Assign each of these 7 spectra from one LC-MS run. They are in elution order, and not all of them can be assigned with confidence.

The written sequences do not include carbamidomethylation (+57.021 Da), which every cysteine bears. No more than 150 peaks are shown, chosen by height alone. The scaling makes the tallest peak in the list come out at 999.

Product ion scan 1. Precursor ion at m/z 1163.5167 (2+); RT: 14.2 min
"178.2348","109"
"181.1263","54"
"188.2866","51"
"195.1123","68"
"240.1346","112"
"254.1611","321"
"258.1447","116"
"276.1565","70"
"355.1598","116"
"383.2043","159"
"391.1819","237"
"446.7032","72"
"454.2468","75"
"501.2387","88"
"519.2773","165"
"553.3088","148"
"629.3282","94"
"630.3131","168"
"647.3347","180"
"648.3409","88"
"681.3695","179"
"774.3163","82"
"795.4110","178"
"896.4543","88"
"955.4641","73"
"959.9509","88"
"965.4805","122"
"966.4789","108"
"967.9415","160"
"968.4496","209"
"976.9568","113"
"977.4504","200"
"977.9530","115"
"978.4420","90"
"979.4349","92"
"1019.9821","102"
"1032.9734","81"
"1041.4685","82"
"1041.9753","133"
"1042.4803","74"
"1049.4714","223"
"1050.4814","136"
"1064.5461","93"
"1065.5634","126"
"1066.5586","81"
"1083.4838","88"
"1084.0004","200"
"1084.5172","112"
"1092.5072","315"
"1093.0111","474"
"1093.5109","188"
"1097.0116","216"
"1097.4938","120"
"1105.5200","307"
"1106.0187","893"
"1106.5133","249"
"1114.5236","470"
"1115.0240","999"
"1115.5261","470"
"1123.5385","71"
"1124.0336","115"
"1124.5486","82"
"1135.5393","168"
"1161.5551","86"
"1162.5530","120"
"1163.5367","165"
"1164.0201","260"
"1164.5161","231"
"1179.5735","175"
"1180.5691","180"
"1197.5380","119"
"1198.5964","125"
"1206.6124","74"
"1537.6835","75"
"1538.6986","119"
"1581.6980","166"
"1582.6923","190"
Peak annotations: 276.1565: y2 +EK, 391.1819: y3 +D, 519.2773: y4 +K, 647.3347: y5 +Q, 978.4420: y8 +SED, 1049.4714: y9 +A, 254.1611: b2 +RP, 383.2043: b3 +E, 454.2468: b4 +A, 553.3088: b5 +V, 681.3695: b6 +Q, 795.4110: b7 +N, 896.4543: b8 +T, 258.1447: y2-18, 629.3282: y5-18, 630.3131: y5-17, 965.4805: b9-98, 1064.5461: b10-98, 1179.5735: b11-98, 774.3163: b14-17(2+), 1581.6980: b15-98, 976.9568: b18-98(2+), 1041.4685: b19-98(2+), 1114.5236: p-98(2+), 648.3409: y5 isotope, 966.4789: b9-98 isotope, 977.4504: b18-98(2+) isotope, 977.9530: b18-98(2+) 2nd isotope, 1041.9753: b19-98(2+) isotope, 1042.4803: b19-98(2+) 2nd isotope, 1050.4814: y9 isotope, 1115.0240: p-98(2+) isotope, 1115.5261: p-98(2+) 2nd isotope, 1180.5691: b11-98 isotope, 1582.6923: b15-98 isotope
Call: RPEAVQNTS[Phospho]VDASEDQKDEK
Posterior probability: 0.95
Could also be: none
Modifications: phosphorylation on S9

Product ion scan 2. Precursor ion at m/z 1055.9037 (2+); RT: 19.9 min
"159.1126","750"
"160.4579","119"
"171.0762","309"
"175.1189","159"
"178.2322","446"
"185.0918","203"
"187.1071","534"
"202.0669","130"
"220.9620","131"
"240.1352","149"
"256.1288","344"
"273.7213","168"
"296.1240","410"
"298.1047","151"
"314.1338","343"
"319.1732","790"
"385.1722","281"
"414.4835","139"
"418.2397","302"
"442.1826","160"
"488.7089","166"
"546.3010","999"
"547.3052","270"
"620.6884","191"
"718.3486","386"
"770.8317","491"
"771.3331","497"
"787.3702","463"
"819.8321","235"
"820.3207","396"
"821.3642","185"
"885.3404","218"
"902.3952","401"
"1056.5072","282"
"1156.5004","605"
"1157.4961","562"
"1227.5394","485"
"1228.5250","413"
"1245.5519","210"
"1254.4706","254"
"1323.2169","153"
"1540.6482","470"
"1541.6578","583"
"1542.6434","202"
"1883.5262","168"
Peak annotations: 175.1189: y1 +R, 319.1732: y3 +GS, 418.2397: y4 +V, 546.3010: y6 +GA, 718.3486: y8 +GD, 885.3404: y9 +S[Phospho], 187.1071: b2 +SV, 787.3702: y9-98, 902.3952: y10-98, 1254.4706: y13-18, 1245.5519: y14-98, 819.8321: y17-98(2+), 256.1288: b3-18, 159.1126: a2, 547.3052: y6 isotope
Call: SVSTPS[Phospho]EAGSQDS[Phospho]GDGAVGSR
Posterior probability: 0.45
Could also be: SVS[Phospho]TPSEAGSQDS[Phospho]GDGAVGSR (0.20); SVST[Phospho]PSEAGSQDS[Phospho]GDGAVGSR (0.15); SVSTPSEAGS[Phospho]QDS[Phospho]GDGAVGSR (0.15)
Species: Mus musculus

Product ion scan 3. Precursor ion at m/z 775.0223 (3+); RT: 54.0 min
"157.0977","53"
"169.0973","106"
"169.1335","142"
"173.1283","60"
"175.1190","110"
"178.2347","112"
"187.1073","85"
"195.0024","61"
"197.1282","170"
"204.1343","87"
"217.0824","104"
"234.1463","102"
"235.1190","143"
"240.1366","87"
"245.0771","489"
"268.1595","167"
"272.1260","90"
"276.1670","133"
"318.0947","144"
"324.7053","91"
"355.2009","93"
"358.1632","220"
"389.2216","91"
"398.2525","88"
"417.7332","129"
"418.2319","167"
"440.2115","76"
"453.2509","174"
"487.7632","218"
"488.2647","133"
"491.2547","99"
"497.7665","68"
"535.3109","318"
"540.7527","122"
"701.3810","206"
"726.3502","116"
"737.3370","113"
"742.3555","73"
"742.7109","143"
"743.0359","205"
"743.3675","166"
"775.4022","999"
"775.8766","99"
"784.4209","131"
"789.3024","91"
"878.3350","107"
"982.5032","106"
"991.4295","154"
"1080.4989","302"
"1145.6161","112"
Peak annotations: 234.1463: y2 +SK, 398.2525: b3 +RQL, 535.3109: b4 +H, 268.1595: b4(2+), 324.7053: b5(2+) +I, 389.2216: b6(2+) +E, 417.7332: b7(2+) +G, 453.2509: b8(2+) +A, 878.3350: y8-98, 991.4295: y9-98, 487.7632: b9-18(2+), 742.3555: p-98(3+), 488.2647: b9-18(2+) isotope
Call: RQLHIEGASLELS[Phospho]DDDTESK
Posterior probability: 0.40
Could also be: RQLHIEGASLELSDDDT[Phospho]ESK (0.30); RQLHIEGAS[Phospho]LELSDDDTESK (0.15)
Species: Mus musculus

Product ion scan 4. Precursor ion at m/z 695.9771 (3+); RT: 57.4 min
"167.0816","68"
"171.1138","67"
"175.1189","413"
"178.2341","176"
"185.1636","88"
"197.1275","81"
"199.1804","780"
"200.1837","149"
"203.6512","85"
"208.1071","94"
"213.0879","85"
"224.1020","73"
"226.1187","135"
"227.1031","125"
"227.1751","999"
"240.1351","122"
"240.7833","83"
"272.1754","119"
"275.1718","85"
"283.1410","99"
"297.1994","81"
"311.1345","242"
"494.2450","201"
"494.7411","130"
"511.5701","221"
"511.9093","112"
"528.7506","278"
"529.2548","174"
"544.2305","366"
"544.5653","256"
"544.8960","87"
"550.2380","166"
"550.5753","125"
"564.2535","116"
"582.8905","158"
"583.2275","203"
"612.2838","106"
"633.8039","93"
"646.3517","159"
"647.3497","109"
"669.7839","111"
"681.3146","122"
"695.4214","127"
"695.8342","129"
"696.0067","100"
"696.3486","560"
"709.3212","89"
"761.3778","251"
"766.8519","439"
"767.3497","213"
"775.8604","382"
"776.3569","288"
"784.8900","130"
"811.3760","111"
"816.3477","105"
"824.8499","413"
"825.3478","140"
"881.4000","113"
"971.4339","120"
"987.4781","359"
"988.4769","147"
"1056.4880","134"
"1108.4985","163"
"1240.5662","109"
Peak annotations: 175.1189: y1 +R, 646.3517: y5, 761.3778: y6 +D, 987.4781: y8 +PE, 494.2450: y8(2+), 669.7839: y11(2+) +PSS[Phospho], 582.8905: y15(3+), 227.1751: b2 +LL, 1056.4880: y9-98, 528.7506: y9-98(2+), 824.8499: y15-98(2+), 199.1804: a2, 227.1031: int(PE), 200.1837: a2 isotope, 529.2548: y9-98(2+) isotope, 583.2275: y15(3+) isotope, 647.3497: y5 isotope, 825.3478: y15-98(2+) isotope, 988.4769: y8 isotope
Call: LLLPGSS[Phospho]PSS[Phospho]PEDEVKDR
Posterior probability: 0.65
Could also be: LLLPGS[Phospho]SPSS[Phospho]PEDEVKDR (0.25)
Species: Mus musculus

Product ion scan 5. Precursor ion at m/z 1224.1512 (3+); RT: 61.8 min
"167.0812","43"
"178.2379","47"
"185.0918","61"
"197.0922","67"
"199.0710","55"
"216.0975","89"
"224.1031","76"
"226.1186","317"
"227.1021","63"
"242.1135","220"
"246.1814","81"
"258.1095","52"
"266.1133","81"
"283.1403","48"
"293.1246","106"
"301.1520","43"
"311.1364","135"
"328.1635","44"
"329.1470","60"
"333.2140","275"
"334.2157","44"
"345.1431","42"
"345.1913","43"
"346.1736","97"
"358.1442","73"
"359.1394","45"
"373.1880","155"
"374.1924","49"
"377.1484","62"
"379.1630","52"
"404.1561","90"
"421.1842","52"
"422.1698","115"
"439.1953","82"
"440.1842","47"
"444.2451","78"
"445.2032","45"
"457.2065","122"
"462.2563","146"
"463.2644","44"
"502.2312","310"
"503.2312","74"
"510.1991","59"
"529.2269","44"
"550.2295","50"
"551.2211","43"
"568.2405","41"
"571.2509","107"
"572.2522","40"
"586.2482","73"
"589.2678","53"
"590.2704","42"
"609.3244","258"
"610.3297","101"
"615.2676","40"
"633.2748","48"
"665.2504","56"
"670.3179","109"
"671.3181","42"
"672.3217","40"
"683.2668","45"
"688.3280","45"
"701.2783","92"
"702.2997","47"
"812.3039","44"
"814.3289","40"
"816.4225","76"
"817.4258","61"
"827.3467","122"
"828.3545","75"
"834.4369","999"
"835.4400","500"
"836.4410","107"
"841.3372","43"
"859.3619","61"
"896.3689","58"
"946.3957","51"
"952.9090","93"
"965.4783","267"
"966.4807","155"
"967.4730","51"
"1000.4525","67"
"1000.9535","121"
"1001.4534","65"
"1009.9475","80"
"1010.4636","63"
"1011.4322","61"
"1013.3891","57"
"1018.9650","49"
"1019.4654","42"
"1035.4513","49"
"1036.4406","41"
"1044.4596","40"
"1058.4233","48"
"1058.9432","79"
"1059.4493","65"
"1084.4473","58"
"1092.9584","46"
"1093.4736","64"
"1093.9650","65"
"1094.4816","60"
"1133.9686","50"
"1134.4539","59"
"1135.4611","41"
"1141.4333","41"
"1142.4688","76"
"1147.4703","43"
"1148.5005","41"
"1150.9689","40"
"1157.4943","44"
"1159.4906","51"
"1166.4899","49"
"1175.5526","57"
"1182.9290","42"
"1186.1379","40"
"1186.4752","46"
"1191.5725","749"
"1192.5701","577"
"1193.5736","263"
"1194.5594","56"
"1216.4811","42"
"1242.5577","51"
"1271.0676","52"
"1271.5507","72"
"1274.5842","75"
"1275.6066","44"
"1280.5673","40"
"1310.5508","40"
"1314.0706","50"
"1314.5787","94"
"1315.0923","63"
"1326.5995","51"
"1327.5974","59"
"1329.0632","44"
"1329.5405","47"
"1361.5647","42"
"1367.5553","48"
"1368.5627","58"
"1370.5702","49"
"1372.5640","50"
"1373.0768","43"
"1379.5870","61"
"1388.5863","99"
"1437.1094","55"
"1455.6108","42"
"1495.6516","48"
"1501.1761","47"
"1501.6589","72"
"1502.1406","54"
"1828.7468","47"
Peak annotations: 246.1814: y2 +VK, 333.2140: y3 +S, 462.2563: y4 +E, 609.3244: y5 +F, 834.4369: y7 +PQ, 965.4783: y8 +M, 1191.5725: y10 +PE, 242.1135: b3 +GPS, 329.1470: b4 +S, 457.2065: b5 +Q, 586.2482: b6 +E, 701.2783: b7 +D, 444.2451: y4-18, 816.4225: y7-18, 1092.9584: y19-98(2+), 224.1031: b3-18, 311.1364: b4-18, 439.1953: b5-18, 568.2405: b6-18, 683.2668: b7-18, 812.3039: b8-18, 1013.3891: b11-18, 301.1520: a4, 167.0812: int(PS-18), 185.0918: int(PS), 216.0975: int(SQ), 226.1186: int(PQ), 227.1021: int(PE), 258.1095: int(QE), 345.1431: int(SQE), 358.1442: int(PEM), 373.1880: int(PQF), 502.2312: int(PQFE), 529.2269: int(PSSQE), 688.3280: int(PQFESV), 334.2157: y3 isotope, 374.1924: int(PQF) isotope, 503.2312: int(PQFE) isotope, 610.3297: y5 isotope, 817.4258: y7-18 isotope, 835.4400: y7 isotope, 836.4410: y7 2nd isotope, 966.4807: y8 isotope, 1192.5701: y10 isotope, 1193.5736: y10 2nd isotope
Call: GPSSQEDESGGLEDS[Phospho]PDRGACST[Phospho]PEMPQFESVK
Posterior probability: 0.35
Could also be: GPSSQEDESGGLEDS[Phospho]PDRGACS[Phospho]TPEMPQFESVK (0.25); GPSSQEDESGGLEDSPDRGACS[Phospho]T[Phospho]PEMPQFESVK (0.15); GPSSQEDES[Phospho]GGLEDS[Phospho]PDRGACSTPEMPQFESVK (0.05)
Species: Mus musculus

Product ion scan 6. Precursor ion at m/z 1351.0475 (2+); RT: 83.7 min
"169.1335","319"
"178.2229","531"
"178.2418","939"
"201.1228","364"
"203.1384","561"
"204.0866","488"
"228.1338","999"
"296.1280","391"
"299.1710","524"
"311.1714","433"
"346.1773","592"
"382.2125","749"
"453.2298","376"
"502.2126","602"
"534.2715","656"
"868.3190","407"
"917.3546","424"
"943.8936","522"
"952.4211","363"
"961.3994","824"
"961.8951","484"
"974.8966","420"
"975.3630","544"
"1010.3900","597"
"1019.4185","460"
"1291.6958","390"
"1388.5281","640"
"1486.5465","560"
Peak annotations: 203.1384: y2 +LA, 453.2298: y4 +YS, 502.2126: b4, 1486.5465: b13, 1388.5281: b13-98, 1019.4185: b19-98(2+), 299.1710: int(NAI), 311.1714: int(PVN)
Call: DKEETEGNESS[Phospho]EATS[Phospho]PVNAIYSLA
Posterior probability: 0.20
Could also be: DKEETEGNES[Phospho]SEATS[Phospho]PVNAIYSLA (0.20); DKEET[Phospho]EGNESSEATS[Phospho]PVNAIYSLA (0.10)

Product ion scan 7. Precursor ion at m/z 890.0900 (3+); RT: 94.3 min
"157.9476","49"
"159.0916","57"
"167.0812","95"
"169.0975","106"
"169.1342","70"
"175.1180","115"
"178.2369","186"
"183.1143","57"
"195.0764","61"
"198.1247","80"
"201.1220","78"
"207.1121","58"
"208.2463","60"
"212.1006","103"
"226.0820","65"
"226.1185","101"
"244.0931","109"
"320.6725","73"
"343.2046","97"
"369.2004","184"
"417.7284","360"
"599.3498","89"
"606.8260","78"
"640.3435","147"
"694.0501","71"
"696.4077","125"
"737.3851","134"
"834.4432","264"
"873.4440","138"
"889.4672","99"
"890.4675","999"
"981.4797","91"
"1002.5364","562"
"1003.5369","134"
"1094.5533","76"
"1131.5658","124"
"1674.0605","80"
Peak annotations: 175.1180: y1 +R, 343.2046: y3 +PA, 640.3435: y6 +PAE, 320.6725: y6(2+), 737.3851: y7 +P, 369.2004: y7(2+), 834.4432: y8 +P, 417.7284: y8(2+), 1002.5364: y10 +PA, 1131.5658: y11 +E, 244.0931: b3-98, 169.0975: int(PA), 1003.5369: y10 isotope
Call: SSS[Phospho]LPGTACLEQLLEPAPPPAEPAR
Posterior probability: 0.30
Could also be: S[Phospho]SSLPGTACLEQLLEPAPPPAEPAR (0.25); SS[Phospho]SLPGTACLEQLLEPAPPPAEPAR (0.20); SSSLPGT[Phospho]ACLEQLLEPAPPPAEPAR (0.10)
Species: Mus musculus

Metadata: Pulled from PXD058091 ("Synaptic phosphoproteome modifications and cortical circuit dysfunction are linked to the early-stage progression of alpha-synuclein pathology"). The sample comes from Mus musculus. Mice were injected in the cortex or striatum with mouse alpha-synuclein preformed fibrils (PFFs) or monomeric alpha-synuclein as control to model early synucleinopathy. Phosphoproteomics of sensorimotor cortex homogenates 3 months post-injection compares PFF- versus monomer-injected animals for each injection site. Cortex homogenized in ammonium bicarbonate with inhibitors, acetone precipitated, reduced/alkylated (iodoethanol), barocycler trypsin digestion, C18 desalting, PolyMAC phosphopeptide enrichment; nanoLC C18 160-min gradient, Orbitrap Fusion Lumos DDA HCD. Sample conditions: strain: C57; material: sensorimotor cortex homogenate; treatment: monomeric alpha-synuclein (control); time: 3 months post-injection; extract: phosphopeptide enrichment (PolyMAC). For digestion, trypsin was used. Instrument: Orbitrap Fusion Lumos, HCD.